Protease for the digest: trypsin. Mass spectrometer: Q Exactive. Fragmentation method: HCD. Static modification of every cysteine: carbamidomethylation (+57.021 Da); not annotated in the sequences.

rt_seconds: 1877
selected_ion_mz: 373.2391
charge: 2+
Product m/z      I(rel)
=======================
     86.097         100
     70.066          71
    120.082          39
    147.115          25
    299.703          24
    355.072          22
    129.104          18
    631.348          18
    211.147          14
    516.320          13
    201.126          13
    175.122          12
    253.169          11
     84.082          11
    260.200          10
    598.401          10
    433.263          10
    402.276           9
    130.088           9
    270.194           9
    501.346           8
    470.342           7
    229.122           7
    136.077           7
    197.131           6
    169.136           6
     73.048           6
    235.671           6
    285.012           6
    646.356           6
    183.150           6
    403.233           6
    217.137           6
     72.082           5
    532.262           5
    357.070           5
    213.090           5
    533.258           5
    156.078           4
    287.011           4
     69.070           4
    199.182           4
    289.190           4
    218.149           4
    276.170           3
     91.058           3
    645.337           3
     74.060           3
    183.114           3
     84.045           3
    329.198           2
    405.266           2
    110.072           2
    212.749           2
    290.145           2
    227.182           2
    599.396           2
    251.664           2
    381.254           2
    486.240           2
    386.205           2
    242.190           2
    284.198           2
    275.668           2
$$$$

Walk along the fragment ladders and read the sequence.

The neutral mass of the precursor (m/z 373.2391, 2+) is 744.464 Da.

y ions in order from the C-terminus, measured from water plus a proton (19.018):
y1 147.115: +128.097 = K
y2 218.149: +71.034 = A
y3 289.190: +71.041 = A
y4 402.276: +113.086 = L/I
y5 501.346: +99.070 = V
y6 598.401: +97.055 = P
Subtract the last y ion from the whole peptide (MH+): 147.07 = F

Result: FPVLAAK, 744.453 Da (calculated). The masses do not tell L from I, so that choice is not read from the ladders.

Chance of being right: 99%
Assignments: 147.12 = y1 +K, 218.15 = y2 +A, 289.19 = y3 +A, 402.28 = y4 +L, 501.35 = y5 +V, 598.40 = y6 +P, 299.70 = y6²⁺, 129.10 = y1-H2O, 130.09 = y1-NH3, 201.13 = y2-NH3, 217.14 = a2, 169.14 = PV-CO internal, 197.13 = PV internal, 284.20 = VLA internal, 381.25 = PVLA internal, 70.07 = immonium P, 72.08 = immonium V, 84.08 = immonium K-NH3, 86.10 = immonium L/I, 120.08 = immonium F